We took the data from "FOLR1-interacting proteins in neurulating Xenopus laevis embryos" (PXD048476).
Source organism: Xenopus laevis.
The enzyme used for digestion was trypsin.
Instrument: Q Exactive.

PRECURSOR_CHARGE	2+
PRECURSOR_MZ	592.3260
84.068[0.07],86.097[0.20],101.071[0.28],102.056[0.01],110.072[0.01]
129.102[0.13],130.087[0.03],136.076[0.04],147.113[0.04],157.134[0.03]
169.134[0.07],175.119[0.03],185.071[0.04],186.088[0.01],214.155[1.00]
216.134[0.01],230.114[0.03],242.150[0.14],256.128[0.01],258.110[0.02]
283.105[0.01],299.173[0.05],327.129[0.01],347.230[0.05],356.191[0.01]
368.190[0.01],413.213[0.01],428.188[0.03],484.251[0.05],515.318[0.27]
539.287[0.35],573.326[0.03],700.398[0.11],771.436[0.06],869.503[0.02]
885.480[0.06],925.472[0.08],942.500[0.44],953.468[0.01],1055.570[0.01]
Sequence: (cam)-AIGNAGQPASIK, probability 65%
Precursor neutral mass: 1182.637 Da
Fragment annotation:
y1 147.113
y3 347.230
y5 515.318
y7 700.398
y8 771.436
y9 885.480
y10 942.500
b2 242.150
b3 299.173
b4 413.213
b5 484.251
y1-H2O 129.102
y1-NH3 130.087
y10-NH3 925.472
a1 101.071
a2 214.155
internal-NA 186.088
internal-PAS 256.128
internal-IGNA 356.191
Imm-L/I 86.097